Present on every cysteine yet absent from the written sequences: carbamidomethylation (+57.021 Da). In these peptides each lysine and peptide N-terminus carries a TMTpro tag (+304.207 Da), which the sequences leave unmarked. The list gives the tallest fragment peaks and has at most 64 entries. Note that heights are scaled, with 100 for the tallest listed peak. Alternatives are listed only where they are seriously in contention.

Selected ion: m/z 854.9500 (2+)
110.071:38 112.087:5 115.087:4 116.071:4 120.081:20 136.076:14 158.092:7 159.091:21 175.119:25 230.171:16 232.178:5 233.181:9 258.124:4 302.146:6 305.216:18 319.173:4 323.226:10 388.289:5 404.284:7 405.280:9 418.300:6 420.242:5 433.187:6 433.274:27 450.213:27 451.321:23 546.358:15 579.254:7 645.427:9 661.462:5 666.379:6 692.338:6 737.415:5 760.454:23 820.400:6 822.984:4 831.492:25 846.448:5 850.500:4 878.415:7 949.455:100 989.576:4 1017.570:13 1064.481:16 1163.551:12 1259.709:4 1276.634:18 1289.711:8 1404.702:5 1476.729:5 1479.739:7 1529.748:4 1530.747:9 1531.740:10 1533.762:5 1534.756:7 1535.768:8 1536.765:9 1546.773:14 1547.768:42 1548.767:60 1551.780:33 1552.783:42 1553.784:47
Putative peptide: QLVDAWIEMGSR (probable)
Formula: C69[13C]7H122N18[15N]2O22S
Calculated monoisotopic mass: 1707.8939 Da
Precursor mass error: -4.9 ppm
Intensity explained: 46%
Bonds covered: 10 of 11
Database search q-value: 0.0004
Protein match: Vacuolar protein sorting-associated protein 18 homolog (VPS18, Q9P253)
Residues: 609-620
Protein's organism: Homo sapiens
Order not shown by the fragments: G10-S11
Interpreted peaks:
| m/z | ion |
|---|---|
| 112.087 | immonium R-NH3 |
| 158.092 | y1-NH3 |
| 159.091 | immonium W |
| 175.119 | y1 |
| 258.124 | internal AW |
| 302.146 | y3-NH3 |
| 305.216 | cleaved tag |
| 319.173 | y3 |
| 405.280 | a1 |
| 433.187 | y4-NH3 |
| 433.274 | b1 |
| 450.213 | y4 |
| 546.358 | b2 |
| 579.254 | y5 |
| 645.427 | b3 |
| 692.338 | y6 |
| 760.454 | b4 |
| 831.492 | b5 |
| 846.448 | precursor-NH3++ |
| 878.415 | y7 |
| 949.455 | y8 |
| 989.576 | a6 |
| 1017.570 | b6 |
| 1064.481 | y9 |
| 1163.551 | y10 |
| 1259.709 | b8 |
| 1276.634 | y11 |

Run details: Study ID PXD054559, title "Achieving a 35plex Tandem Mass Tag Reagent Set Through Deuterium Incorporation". The sample was prepared from Homo sapiens. Experimental condition: material: cells. Protein cleavage by trypsin. Fragmentation: HCD.